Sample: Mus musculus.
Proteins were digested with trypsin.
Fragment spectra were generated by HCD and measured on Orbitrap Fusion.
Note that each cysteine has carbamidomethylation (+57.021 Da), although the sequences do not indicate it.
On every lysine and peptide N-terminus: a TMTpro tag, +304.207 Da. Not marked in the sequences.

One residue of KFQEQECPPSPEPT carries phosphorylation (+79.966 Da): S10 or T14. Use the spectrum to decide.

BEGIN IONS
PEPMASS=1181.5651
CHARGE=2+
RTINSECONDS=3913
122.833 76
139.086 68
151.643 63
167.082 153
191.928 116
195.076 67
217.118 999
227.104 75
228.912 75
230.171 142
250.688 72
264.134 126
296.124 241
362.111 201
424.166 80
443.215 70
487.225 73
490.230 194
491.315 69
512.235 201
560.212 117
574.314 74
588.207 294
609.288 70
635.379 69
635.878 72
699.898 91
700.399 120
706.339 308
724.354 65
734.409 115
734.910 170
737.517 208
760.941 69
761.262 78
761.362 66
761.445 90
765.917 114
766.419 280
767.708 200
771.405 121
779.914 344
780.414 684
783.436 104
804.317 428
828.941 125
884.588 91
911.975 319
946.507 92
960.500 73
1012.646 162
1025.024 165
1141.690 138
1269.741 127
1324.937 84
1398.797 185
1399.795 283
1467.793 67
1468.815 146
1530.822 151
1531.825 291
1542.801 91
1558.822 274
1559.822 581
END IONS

y2 at 217.118 and y4 at 443.215 can be matched with the modification on S10, but not with it on T14. The site is S10, and the peptide is written KFQEQECPPS(ph)PEPT.

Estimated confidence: 99%
Assigned peaks: y2 at 217.12, internal-PPS(ph) at 362.11, y4 at 443.22, y5-H3PO4 at 512.24, internal-PPS(ph)PE at 588.21, y6-H3PO4 at 609.29, y7-H3PO4 at 706.34, b1 at 737.52, b7-NH3++ at 771.41, b7++ at 779.91, y7 at 804.32, b2 at 884.59, b3 at 1012.65, b4 at 1141.69, b5 at 1269.74, b6 at 1398.80, b6 isotope at 1399.80, a7 at 1530.82, b7 at 1558.82